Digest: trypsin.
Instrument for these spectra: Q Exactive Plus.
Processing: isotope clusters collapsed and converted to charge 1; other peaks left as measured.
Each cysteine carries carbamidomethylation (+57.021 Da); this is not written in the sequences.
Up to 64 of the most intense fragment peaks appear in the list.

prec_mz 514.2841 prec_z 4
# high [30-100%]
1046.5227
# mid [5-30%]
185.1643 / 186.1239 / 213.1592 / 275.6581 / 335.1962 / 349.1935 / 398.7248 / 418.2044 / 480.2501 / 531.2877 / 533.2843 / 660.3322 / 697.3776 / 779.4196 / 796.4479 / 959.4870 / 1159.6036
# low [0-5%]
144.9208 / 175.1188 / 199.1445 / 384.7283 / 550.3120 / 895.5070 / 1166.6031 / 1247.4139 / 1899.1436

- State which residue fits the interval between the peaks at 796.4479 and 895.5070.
  The residue matching the gap of 99.0591 is valine (V), residue mass 99.0684.

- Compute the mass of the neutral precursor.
  The m/z less the proton mass (1.00728), all multiplied by 4, is 2053.107 Da.

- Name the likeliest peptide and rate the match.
  KGIHNFVVISGGGKELGGER, probability 0.99

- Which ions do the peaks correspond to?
  175.1188: y(1)+
418.2044: y(4)+
531.2877: y(5)+
660.3322: y(6)+
959.4870: y(10)+
480.2501: y(10)++
1046.5227: y(11)+
1159.6036: y(12)+
186.1239: b(2)+
550.3120: b(5)+
275.6581: b(5)++
697.3776: b(6)+
349.1935: b(6)++
796.4479: b(7)+
398.7248: b(7)++
895.5070: b(8)+
533.2843: b(5)-NH3+
779.4196: b(7)-NH3+
185.1643: internal-VI-CO
199.1445: internal-VV
213.1592: internal-VI

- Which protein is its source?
  CoA-binding protein (NVIE_003120, A0A060HMT2), residues 337 to 356.

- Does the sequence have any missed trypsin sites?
  n = 2; after K1 and K14.

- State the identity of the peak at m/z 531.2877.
  m/z 531.2877 is assigned as y(5)+, that is, the last 5 residues (LGGER), charge 1+.